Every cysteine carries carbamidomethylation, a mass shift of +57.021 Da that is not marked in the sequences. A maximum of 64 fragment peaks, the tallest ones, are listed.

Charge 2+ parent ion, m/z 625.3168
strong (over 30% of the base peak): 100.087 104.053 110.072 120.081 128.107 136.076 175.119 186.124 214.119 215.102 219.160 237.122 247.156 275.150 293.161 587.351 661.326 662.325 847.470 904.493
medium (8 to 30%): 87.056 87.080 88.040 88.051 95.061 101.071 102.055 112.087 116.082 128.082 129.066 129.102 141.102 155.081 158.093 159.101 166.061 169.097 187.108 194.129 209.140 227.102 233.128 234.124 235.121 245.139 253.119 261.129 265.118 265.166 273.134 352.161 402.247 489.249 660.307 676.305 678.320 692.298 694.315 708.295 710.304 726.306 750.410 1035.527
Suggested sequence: VDMGPYPTITR (confidence 99%)
Elemental formula: C55H88N14O17S
Theoretical neutral mass: 1248.6173 Da
Precursor error: +1.4 ppm
Explained intensity: 25%
Cleavages seen: 6 of 10
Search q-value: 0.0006
Species: Taeniopygia guttata
Labelled peaks: 88.04 imm D, 104.05 imm M, 112.09 imm R-NH3, 136.08 imm Y, 158.09 y1-NH3, 175.12 y1, 187.11 a2, 215.10 b2, 587.35 y5, 750.41 y6, 847.47 y7, 904.49 y8, 1035.53 y9

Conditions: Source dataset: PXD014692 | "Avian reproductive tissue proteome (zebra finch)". The sample was prepared from Taeniopygia guttata. Recorded for this sample: run type: fraction series; extract: RIPA buffer protein extract, SDS-PAGE in-gel tryptic digest. The proteins were cleaved with trypsin. The peptide ions were fragmented by HCD; the mass spectrometer was Q Exactive.